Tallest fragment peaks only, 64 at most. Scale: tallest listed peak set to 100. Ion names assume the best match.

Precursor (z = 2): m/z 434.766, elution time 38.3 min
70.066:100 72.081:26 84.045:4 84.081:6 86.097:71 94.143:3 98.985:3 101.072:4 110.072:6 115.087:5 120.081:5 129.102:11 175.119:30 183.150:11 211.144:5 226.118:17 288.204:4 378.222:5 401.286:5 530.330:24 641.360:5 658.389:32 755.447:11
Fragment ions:
y(1)+ +R 175.119
y(2)+ +I 288.204
y(3)+ +L 401.286
y(4)+ +E 530.330
y(5)+ +Q 658.389
y(6)+ +P 755.447
y(6)++ 378.222
b(2)+ +LP 211.144
y(5)-NH3+ 641.360
a(2)+ 183.150
internal PQ 226.118
imm(P) 70.066
imm(E-H2O) 84.045
imm(L/I) 86.097
imm(Q) 101.072
Peptide call: LPQELIR (confident)
Modified residues: none
Formula: C39H69N11O11
Monoisotopic mass: 867.5178 Da
Matched intensity: 83%
Bonds covered: 6 of 6
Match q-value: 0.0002
Residues the ladder does not order: none

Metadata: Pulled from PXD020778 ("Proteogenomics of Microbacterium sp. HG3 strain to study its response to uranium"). The sample originates from Microbacterium sp. Digestion enzyme: trypsin. Instrument = Q Exactive HF.